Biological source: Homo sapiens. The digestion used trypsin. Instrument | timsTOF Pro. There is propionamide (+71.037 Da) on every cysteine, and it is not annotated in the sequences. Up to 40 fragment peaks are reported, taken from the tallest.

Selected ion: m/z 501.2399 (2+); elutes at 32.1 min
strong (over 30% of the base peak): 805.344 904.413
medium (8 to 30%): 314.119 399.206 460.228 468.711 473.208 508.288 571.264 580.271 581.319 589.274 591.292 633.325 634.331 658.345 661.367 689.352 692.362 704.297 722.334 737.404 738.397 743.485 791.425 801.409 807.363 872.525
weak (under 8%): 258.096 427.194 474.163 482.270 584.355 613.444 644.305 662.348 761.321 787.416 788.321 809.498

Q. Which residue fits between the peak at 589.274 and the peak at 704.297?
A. It works out to 115.023, which fits aspartate (D) (residue mass 115.027).

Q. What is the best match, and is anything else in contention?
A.
* PVTDENGNR (99%)

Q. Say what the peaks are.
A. 805.344 -> y7 | 904.413 -> y8 | 589.274 -> y5 | 704.297 -> y6 | 460.228 -> y4 | 571.264 -> y5-H2O | 788.321 -> y7-NH3

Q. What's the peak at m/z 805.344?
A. The peak at m/z 805.344 is assigned to y7, which represents the last 7 residues (TDENGNR), charge 1+.

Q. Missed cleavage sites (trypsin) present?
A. Missed sites: 0.

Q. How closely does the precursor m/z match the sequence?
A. From the calculated m/z, 501.2360, an error of +7.8 ppm follows.